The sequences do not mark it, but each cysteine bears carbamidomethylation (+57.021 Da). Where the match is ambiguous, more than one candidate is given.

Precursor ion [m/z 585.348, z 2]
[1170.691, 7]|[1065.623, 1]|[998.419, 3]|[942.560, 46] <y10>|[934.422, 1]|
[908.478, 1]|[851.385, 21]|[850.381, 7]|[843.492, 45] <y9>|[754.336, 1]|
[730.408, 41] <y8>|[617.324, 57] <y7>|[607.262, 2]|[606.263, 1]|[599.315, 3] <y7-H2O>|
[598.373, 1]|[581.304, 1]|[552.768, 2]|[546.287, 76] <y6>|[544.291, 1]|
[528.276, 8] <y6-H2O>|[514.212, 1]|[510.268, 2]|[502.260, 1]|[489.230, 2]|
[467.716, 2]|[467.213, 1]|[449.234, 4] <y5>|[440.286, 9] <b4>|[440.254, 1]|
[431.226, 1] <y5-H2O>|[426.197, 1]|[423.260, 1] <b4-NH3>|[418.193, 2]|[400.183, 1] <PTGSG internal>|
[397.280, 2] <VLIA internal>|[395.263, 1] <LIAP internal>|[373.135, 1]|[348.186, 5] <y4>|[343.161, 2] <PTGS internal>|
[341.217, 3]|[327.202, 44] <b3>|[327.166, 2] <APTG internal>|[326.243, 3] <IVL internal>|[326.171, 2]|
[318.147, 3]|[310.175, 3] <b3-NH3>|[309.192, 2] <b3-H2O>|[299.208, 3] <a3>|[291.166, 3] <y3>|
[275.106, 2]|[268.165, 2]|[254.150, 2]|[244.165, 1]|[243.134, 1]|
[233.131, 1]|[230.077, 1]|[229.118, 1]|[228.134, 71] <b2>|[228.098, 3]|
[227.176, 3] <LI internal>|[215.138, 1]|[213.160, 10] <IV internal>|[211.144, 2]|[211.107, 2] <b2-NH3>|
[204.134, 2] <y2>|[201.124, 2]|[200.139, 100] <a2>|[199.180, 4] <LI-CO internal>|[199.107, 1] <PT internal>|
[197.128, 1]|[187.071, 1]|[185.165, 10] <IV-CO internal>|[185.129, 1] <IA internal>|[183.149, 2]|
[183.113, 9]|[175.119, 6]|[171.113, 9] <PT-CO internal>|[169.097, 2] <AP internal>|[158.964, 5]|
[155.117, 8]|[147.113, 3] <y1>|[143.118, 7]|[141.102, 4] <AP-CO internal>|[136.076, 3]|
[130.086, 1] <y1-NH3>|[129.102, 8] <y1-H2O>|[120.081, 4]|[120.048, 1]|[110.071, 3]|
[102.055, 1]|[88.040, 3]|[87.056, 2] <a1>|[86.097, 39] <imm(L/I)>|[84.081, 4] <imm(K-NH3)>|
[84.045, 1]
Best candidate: NIVLIAPTGSGK
Reliability: 99%
Chemical formula: C52H92N14O16; Intensity explained: 81%; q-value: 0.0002; Protein match: CRISPR-associated nuclease/helicase Cas3 (cas3, A0A2K5ATK8); Species: Candidatus Nitrosocaldus; Residues whose order the peaks leave open: N1-I2

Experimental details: The analysed material came from Candidatus Nitrosocaldus cavascurensis. Sample details: material: cell membrane fraction; medium: freshwater medium with 1 mM ammonium chloride and 1 mM pyruvate; setting: bioreactor batch culture at 68 °C, pH 7.0; extract: n-dodecyl-beta-D-maltoside solubilized membrane proteins, blue-native PAGE gel bands. The sample was digested using trypsin. The mass spectrometer used for acquisition was Q Exactive HF. Processing: isotope clusters collapsed and converted to charge 1; other peaks left as measured.